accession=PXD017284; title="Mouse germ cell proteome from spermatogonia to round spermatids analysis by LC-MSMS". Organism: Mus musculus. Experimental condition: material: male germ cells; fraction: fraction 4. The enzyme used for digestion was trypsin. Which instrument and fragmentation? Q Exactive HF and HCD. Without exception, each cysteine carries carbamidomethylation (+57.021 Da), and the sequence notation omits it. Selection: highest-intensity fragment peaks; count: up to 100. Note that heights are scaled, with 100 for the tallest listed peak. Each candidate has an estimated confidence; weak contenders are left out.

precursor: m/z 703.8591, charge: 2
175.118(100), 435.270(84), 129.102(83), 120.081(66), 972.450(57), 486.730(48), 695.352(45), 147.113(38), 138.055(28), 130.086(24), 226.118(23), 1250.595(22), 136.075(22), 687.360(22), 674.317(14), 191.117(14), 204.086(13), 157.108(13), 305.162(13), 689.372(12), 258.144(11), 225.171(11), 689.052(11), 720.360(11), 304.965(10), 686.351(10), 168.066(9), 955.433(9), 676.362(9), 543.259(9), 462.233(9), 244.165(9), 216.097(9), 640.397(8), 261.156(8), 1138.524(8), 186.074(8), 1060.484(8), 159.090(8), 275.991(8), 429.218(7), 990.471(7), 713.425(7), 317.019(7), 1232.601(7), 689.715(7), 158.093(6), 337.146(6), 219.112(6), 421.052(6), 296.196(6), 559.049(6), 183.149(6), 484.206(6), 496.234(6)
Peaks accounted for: [(175.118, "y(1) +R"), (435.270, "y(3) +IF"), (687.360, "y(5) +HD"), (990.471, "y(8) +SSE"), (1250.595, "y(10) +IF"), (720.360, "b(6)"), (429.218, "b(7)++ +H"), (972.450, "b(8) +D"), (486.730, "b(8)++"), (1232.601, "b(10) +IF"), (157.108, "y(1)-H2O"), (158.093, "y(1)-NH3"), (305.162, "y(2)-NH3"), (955.433, "b(8)-NH3"), (695.352, "p-NH3++"), (261.156, "int. IF"), (120.081, "Imm-F")]
Peptide matches:
1. RIFSSEHDIFR (confidence 0.99)
PTMs: none
Elemental formula: C63H95N19O18
Monoisotopic mass: 1405.7102 Da
Mass error: -4.7 ppm
Explained intensity: 52%
Bonds covered: 6 of 10
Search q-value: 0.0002
From protein: Long-chain specific acyl-CoA dehydrogenase, mitochondrial (Acadl, P51174)
Neutral mass: 1405.704 Da
Order not shown by the fragments: I2-F3, S4-E6, I9-F10